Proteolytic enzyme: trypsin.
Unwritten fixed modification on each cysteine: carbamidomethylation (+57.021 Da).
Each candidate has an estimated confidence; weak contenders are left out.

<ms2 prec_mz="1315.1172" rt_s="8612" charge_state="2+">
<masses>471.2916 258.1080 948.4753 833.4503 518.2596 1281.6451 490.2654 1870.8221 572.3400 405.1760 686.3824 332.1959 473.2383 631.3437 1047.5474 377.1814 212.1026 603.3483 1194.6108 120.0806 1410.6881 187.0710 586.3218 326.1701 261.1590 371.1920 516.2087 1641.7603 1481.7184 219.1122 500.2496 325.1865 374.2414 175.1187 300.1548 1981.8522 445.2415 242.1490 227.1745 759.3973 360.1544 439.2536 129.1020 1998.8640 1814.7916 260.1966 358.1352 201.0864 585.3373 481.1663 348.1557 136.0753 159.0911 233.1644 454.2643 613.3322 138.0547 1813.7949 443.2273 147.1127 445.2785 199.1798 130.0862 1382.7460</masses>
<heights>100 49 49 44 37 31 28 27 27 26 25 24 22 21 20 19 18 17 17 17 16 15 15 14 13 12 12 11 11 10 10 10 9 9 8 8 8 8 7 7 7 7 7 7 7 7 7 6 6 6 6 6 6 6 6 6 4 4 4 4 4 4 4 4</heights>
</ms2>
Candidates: unidentified
Precursor neutral mass: 2628.220 Da